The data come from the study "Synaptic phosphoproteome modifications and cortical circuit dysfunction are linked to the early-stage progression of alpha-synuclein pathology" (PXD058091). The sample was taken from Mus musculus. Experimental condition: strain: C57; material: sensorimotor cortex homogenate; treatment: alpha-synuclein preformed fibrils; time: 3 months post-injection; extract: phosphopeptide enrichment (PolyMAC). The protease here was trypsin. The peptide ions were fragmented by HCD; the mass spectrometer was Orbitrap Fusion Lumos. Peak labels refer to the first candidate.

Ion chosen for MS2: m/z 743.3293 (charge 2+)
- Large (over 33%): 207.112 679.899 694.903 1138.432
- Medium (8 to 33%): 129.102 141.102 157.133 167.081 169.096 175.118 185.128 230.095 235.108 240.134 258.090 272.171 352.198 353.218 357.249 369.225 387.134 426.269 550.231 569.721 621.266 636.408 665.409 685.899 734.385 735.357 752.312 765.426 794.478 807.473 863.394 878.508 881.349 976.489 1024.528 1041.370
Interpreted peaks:
  357.249 y3 +PLK
  734.385 y6 +PLS(+79.97)
  235.108 b2 +SF
  129.102 y1-H2O
  426.269 y4-H3PO4
  636.408 y6-H3PO4
  794.478 y8-H3PO4
  1024.528 y10-H3PO4
  207.112 a2
Rank 1: SFEDDSAPLS(+79.97)PLK
Confidence in the match: secure, 99%
Elemental formula: C62H97N14O26P
Theoretical neutral mass: 1484.6436 Da
Error: +0.3 ppm
Cleavages seen: 3 of 12
Protein: Gamma-adducin (Add3, Q9QYB5)
Location: 414-426
Measured neutral mass: 1484.644 Da
Peptide ends: one end was not made by the enzyme
Residues the ladder does not order: S1-F2, E3-A7, P8-S10, P11-K13